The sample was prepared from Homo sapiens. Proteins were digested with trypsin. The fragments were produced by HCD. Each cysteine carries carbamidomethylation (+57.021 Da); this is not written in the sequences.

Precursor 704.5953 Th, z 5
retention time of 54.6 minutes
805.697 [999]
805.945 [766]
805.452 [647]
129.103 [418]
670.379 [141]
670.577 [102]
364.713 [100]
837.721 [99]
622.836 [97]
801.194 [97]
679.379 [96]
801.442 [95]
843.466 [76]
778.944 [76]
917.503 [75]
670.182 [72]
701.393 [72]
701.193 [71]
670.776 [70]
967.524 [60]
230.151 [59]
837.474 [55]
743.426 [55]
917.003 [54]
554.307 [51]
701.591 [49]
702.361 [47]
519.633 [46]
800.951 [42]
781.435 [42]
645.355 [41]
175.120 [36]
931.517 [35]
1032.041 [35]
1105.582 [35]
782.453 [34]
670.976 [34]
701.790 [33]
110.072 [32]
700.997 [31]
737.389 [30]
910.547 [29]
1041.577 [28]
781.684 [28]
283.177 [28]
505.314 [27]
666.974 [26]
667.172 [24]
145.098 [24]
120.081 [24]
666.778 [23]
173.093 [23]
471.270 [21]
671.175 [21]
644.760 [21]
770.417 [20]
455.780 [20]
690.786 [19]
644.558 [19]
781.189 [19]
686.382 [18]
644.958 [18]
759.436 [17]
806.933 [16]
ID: ATKPSALSRAVKVFETFEAKIHHLETRPAQR
Chance of being right: 99%
Other candidates: -
Mass error: +3.7 ppm
Share of listed intensity explained: 30%
From protein: Tyrosine 3-monooxygenase (TH, P07101)
Species: Homo sapiens
Order taken from the database: A1-T2, P4-K12, H23-E25, T26-R27, P28-Q30
Labelled peaks:
805.697 [999] n/a
805.945 [766] n/a
805.452 [647] n/a
129.103 [418] n/a
670.379 [141] y11-18^2
670.577 [102] n/a
364.713 [100] y6^2
837.721 [99] n/a
622.836 [97] y10^2
801.194 [97] n/a
679.379 [96] y11^2
801.442 [95] n/a
843.466 [76] y14^2
778.944 [76] y13^2
917.503 [75] y15^2 isotope
670.182 [72] y29^5
701.393 [72] prec-17^5 isotope
701.193 [71] prec-17^5
670.776 [70] n/a
967.524 [60] y16^2
230.151 [59] n/a
837.474 [55] n/a
743.426 [55] y12^2
917.003 [54] y15^2
554.307 [51] y9^2
701.591 [49] prec-17^5 2nd isotope
702.361 [47] n/a
519.633 [46] y13^3
800.951 [42] n/a
781.435 [42] n/a
645.355 [41] y16^3
175.120 [36] y1
931.517 [35] n/a
1032.041 [35] y17^2
1105.582 [35] y18^2
782.453 [34] n/a
670.976 [34] n/a
701.790 [33] prec-17^5 3rd isotope
110.072 [32] imm H
700.997 [31] prec-18^5
737.389 [30] y18^3
910.547 [29] n/a
1041.577 [28] n/a
781.684 [28] n/a
283.177 [28] b3-18
505.314 [27] n/a
666.974 [26] n/a
667.172 [24] n/a
145.098 [24] a2
120.081 [24] imm F
666.778 [23] n/a
173.093 [23] b2
471.270 [21] y4
671.175 [21] n/a
644.760 [21] y28^5 isotope
770.417 [20] y19^3
455.780 [20] n/a
690.786 [19] n/a
644.558 [19] y28^5
781.189 [19] n/a
686.382 [18] n/a
644.958 [18] y28^5 2nd isotope
759.436 [17] n/a
806.933 [16] n/a